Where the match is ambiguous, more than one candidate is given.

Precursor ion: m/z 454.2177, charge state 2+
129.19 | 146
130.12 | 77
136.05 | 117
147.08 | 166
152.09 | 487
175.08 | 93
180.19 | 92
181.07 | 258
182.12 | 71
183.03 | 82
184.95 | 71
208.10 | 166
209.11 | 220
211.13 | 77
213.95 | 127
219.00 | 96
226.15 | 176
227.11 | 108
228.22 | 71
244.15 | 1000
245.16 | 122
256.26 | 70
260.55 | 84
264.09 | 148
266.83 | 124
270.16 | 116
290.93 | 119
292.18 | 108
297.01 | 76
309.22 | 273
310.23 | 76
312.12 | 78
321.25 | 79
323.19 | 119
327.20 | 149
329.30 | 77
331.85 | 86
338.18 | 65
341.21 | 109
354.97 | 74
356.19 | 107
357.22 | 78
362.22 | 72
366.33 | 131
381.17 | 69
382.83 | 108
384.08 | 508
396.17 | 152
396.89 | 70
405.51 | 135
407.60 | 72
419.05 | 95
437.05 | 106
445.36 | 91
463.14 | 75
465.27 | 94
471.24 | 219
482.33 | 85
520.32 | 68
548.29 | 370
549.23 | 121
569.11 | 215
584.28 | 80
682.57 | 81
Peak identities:
- y1, 147.08
- y2, 244.15
- y4, 482.33
- y5, 569.11
- b2, 226.15
- y3-98, 327.20
- y4-98, 384.08
- y5-98, 471.24
- y6-98, 584.28
- b2-18, 208.10
- b2-17, 209.11
- b3-18, 321.25
- p-98^2, 405.51
- p-18^2, 445.36
Leading candidate: QPLSGT[Phospho]PK
Probability correct: 90%
Competing matches: QPLS[Phospho]GTPK [10%]
The doubt is over which residue is modified.
Mods: phosphorylation on T6; Molecular formula: C36H63N10O15P; Calculated monoisotopic mass: 906.4212 Da; Source protein: Swi5-dependent recombination DNA repair protein 1 homolog (Sfr1, Q8BP27); Position in protein: 124-131; Protein's organism: Mus musculus; Measured neutral mass: 906.421 Da

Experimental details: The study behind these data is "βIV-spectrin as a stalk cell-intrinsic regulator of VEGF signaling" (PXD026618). Sampled organism(s): Mus musculus. Cell lysates in-gel digested with trypsin or in-solution digested with sequential TiO2/Fe-NTA phosphopeptide enrichment (n=3 per group); nanoLC-ESI-MS/MS positive mode on Orbitrap Fusion Lumos; Mascot/Scaffold search, Progenesis label-free quantification. Sample details: material: endothelial cells; extract: phosphopeptide enrichment, TiO2. The mass spectrometer was Orbitrap Fusion Lumos. Fragment masses are of low resolution, good to about 0.5 m/z.